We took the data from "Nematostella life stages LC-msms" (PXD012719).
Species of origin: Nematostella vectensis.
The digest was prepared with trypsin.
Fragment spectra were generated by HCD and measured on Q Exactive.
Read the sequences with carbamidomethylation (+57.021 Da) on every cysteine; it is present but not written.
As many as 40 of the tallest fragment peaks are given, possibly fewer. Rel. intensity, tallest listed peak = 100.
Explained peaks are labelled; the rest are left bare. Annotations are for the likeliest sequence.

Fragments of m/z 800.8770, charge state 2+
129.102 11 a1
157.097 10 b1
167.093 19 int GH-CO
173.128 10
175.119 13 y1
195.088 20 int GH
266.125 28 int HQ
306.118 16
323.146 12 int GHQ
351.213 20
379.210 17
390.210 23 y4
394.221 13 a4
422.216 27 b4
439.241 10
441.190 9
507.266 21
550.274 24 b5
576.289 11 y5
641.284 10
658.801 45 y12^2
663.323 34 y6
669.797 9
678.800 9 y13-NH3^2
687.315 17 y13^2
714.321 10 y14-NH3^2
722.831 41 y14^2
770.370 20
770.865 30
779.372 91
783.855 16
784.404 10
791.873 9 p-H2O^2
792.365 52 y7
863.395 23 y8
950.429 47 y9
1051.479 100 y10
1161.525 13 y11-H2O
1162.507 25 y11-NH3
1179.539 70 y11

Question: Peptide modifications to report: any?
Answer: The answer is yes: carbamylation on the N-terminus.

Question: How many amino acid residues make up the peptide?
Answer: Length: 15 residues.

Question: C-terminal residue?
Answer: Arginine [R].

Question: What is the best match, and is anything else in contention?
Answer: [Carbamyl]-LAGHQTSAESWGTGR 90%

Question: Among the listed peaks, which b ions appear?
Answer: b1, b4 and b5.

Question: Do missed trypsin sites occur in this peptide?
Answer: Count: 0.

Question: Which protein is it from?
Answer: Large ribosomal subunit protein uL4 C-terminal domain-containing protein (NEMVEDRAFT_v1g237610, A7SZ61), residues 55 to 69.